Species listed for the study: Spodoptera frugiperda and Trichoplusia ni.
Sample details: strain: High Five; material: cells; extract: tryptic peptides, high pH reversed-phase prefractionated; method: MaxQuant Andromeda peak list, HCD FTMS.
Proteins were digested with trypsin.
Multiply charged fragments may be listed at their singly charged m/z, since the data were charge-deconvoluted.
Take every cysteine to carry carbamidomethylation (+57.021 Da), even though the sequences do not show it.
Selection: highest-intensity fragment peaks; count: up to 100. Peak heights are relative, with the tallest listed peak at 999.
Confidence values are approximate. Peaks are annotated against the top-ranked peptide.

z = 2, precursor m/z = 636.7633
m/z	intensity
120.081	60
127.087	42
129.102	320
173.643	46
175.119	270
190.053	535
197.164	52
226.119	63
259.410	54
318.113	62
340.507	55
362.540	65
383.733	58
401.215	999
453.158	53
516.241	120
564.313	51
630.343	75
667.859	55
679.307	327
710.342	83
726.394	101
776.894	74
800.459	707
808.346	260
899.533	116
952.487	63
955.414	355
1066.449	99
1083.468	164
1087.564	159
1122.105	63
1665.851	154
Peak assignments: 120.081 -> imm(F) | 175.119 -> y(1) | 190.053 -> b(1) | 318.113 -> b(2) | 401.215 -> y(3) | 516.241 -> y(4) | 679.307 -> y(5) | 808.346 -> y(6) | 955.414 -> y(7) | 1066.449 -> y(8)-NH3 | 1083.468 -> y(8)
Candidates, best first:
1) (ac)-M(ox)QFEYDPER (prob. 99%)
Modified residues: acetylation on the N-terminus and oxidation on M1 | Calculated mass: 1271.5129 Da | Mass error: -0.6 ppm | Bonds covered: 7 of 8 | Measured neutral mass: 1271.512 Da | Order not fixed by the main ion series: P7-E8